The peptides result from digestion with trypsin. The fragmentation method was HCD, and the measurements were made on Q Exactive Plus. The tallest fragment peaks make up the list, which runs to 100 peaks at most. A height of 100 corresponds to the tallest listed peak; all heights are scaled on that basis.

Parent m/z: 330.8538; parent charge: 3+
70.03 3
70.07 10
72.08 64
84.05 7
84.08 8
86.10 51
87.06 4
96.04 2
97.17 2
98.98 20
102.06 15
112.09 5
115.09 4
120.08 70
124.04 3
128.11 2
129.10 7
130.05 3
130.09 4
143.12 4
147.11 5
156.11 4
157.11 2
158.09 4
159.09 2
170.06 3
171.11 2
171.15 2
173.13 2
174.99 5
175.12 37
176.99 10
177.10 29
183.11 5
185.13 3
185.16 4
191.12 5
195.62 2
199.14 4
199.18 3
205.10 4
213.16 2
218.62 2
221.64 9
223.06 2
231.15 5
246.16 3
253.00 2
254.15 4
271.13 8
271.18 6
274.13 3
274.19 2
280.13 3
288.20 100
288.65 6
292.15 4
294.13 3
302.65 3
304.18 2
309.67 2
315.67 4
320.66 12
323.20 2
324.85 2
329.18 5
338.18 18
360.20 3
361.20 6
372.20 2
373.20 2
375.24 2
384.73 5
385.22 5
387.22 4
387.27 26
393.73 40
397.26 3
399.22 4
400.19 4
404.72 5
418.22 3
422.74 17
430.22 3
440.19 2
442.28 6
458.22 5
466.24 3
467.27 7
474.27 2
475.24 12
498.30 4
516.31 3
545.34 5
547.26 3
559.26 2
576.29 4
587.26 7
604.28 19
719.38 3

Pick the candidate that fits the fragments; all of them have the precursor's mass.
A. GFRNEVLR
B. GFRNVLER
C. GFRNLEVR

A
Matched fragment ions of the b and y series: 11 for A, 7 for B and 8 for C.

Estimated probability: 0.99
Peak identities:
- y1, 175.12
- y2, 288.20
- y3, 387.27
- y4, 516.31
- y6(2+), 393.73
- y7(2+), 467.27
- b2, 205.10
- b3, 361.20
- b4, 475.24
- b5, 604.28
- b5(2+), 302.65
- y1-H2O, 157.11
- y1-NH3, 158.09
- y2-NH3, 271.18
- y4-H2O, 498.30
- y6-H2O(2+), 384.73
- y6-NH3(2+), 385.22
- b4-NH3, 458.22
- b5-NH3, 587.26
- b5-NH3(2+), 294.13
- a2, 177.10
- a5, 576.29
- precursor-H2O(3+), 324.85
- int VL-CO, 185.16
- int VL, 213.16
- int FR, 304.18
- int RNE, 400.19
- int FRN, 418.22
- int FRNE, 547.26
- imm. V, 72.08
- imm. E-H2O, 84.05
- imm. L/I, 86.10
- imm. N, 87.06
- imm. E, 102.06
- imm. R-NH3, 112.09
- imm. F, 120.08